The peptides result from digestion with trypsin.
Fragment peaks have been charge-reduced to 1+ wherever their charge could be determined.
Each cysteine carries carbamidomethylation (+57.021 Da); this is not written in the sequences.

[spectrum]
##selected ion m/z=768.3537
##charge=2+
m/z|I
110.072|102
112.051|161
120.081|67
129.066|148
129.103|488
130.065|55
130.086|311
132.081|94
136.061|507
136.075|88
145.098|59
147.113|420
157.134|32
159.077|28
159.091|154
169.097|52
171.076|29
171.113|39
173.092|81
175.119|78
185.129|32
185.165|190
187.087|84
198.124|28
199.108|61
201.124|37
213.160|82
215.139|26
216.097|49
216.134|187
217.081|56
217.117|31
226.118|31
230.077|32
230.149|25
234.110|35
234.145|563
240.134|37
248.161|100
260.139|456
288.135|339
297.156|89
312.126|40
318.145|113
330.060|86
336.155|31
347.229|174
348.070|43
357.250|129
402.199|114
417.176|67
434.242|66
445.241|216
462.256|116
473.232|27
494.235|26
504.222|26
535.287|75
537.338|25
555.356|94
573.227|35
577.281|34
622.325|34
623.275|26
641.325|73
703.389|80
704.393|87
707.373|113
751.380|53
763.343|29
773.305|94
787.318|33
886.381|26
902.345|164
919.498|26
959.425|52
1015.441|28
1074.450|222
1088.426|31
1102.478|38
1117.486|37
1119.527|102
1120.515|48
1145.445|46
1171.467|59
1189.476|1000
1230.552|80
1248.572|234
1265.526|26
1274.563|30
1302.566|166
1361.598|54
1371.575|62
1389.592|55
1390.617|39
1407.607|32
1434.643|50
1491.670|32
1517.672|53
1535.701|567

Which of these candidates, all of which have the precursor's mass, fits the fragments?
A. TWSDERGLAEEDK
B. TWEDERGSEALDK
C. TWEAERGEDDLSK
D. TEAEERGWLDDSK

TWEAERGEDDLSK, labeled C.

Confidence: 0.98
Fragment ions: b10 (1189.476); precursor (1535.701); y2 (234.145); y1-H2O (129.103); a2 (260.139); y1 (147.113); b2 (288.135); y1-NH3 (130.086); y11 (1248.572); b9 (1074.450); y2-H2O (216.134); y3 (347.229); b11 (1302.566); imm. W (159.091); y4 (462.256); y10 (1119.527); y11-H2O (1230.552); b3 (417.176); b12-H2O (1371.575); b10-H2O (1171.467); b12 (1389.592); a12 (1361.598); b8 (959.425); y12 (1434.643); LS internal (201.124); y5 (577.281); y2-NH3 (217.117); a11 (1274.563); y7 (763.343)